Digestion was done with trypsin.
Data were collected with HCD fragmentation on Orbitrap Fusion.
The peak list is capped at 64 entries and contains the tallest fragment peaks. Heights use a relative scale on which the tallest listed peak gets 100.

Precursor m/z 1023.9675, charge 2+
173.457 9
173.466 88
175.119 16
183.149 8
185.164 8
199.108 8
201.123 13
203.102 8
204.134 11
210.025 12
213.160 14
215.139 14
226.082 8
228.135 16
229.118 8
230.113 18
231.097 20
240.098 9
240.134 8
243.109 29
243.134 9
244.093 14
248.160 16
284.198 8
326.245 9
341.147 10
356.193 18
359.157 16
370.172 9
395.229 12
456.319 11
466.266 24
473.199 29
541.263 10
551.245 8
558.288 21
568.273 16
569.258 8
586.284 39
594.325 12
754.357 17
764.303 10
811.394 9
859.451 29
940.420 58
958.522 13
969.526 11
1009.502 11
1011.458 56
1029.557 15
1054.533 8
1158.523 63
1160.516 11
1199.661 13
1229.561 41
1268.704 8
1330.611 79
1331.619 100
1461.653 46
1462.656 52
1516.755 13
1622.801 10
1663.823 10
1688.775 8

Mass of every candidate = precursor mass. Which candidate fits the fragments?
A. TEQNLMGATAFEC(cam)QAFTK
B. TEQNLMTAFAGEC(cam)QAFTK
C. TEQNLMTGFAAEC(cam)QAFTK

The answer is B.

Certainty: 99%
Labelled peaks:
  203.102 a2
  228.135 internal NL
  231.097 b2
  243.109 internal QN
  248.160 y2
  341.147 b3-H2O
  356.193 internal QNL
  359.157 b3
  395.229 y3
  466.266 y4
  473.199 b4
  558.288 a5
  568.273 b5-H2O
  569.258 b5-NH3
  586.284 b5
  594.325 y5
  754.357 y6
  940.420 y8
  1011.458 y9
  1158.523 y10
  1229.561 y11
  1330.611 y12
  1331.619 y12+i
  1461.653 y13
  1462.656 y13+i
  1688.775 y15